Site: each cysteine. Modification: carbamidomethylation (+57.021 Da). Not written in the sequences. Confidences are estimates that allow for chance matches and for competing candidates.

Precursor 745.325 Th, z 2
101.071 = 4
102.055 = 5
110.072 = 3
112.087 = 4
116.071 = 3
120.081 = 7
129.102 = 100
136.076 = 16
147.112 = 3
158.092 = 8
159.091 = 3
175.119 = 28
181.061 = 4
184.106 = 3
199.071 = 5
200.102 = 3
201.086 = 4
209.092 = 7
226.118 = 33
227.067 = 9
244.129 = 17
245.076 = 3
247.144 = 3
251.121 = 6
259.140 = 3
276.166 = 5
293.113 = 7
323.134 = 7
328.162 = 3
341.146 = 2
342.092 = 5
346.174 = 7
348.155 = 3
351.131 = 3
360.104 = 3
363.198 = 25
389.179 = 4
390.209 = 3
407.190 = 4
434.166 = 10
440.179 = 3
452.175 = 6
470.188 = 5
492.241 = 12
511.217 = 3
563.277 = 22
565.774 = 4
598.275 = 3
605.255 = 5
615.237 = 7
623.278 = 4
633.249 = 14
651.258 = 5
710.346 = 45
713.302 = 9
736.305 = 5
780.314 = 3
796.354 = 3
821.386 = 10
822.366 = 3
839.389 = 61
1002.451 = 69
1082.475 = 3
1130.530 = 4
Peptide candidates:
1. EDDKYEFAESTR (0.99)
Calculated monoisotopic mass: 1488.6369 Da
Explained intensity: 60%
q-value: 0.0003
Measured neutral mass: 1488.635 Da
Fragment assignments:
- 102.055: a(1)
- 112.087: immonium R-NH3
- 120.081: immonium F
- 136.076: immonium Y
- 158.092: y(1)-NH3
- 175.119: y(1)
- 201.086: internal AE
- 227.067: b(2)-H2O
- 244.129: internal DK
- 245.076: b(2)
- 259.140: y(2)-NH3
- 276.166: y(2)
- 293.113: internal YE
- 342.092: b(3)-H2O
- 346.174: y(3)-NH3
- 348.155: internal EFA
- 360.104: b(3)
- 363.198: y(3)
- 407.190: internal DKY
- 440.179: internal YEF
- 470.188: b(4)-H2O
- 492.241: y(4)
- 511.217: internal YEFA
- 563.277: y(5)
- 565.774: y(9)++
- 633.249: b(5)-H2O
- 651.258: b(5)
- 710.346: y(6)
- 822.366: y(7)-NH3
- 839.389: y(7)
- 1002.451: y(8)

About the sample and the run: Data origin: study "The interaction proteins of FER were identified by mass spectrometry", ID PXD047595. This sample is of Arabidopsis thaliana origin. Sample details: genotype: FER-GFP transgenic; treatment: FER-GFP pull-down. Protease used: trypsin. Spectra were recorded on Q Exactive Plus using HCD fragmentation.